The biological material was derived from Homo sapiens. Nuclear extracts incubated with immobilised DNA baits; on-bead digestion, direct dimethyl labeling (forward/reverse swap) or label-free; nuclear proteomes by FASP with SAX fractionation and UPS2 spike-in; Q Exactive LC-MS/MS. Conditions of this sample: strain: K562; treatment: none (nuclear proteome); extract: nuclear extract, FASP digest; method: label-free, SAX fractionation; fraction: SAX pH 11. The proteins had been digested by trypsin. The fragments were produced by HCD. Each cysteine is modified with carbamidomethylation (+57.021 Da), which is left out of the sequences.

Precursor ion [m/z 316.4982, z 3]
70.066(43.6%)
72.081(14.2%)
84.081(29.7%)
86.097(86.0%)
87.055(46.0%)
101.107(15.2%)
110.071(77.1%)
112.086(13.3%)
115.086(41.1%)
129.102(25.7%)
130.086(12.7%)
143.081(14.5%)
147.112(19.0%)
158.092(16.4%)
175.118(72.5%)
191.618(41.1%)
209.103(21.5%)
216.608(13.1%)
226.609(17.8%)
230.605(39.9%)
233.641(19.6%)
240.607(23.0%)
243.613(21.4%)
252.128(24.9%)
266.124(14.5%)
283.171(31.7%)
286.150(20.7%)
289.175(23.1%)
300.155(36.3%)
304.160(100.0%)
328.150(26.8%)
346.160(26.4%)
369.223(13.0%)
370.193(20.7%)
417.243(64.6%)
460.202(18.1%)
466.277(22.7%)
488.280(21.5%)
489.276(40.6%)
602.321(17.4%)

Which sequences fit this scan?
1) AHHNALER (0.99)

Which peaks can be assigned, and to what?
86.10 → immonium L/I
87.06 → immonium N
110.07 → immonium H
112.09 → immonium R-NH3
158.09 → y1-NH3
175.12 → y1
209.10 → b2
230.61 → b4++
266.12 → b5++
286.15 → y2-H2O
304.16 → y2
328.15 → b3-H2O
346.16 → b3
370.19 → y6++
417.24 → y3
460.20 → b4
488.28 → y4
602.32 → y5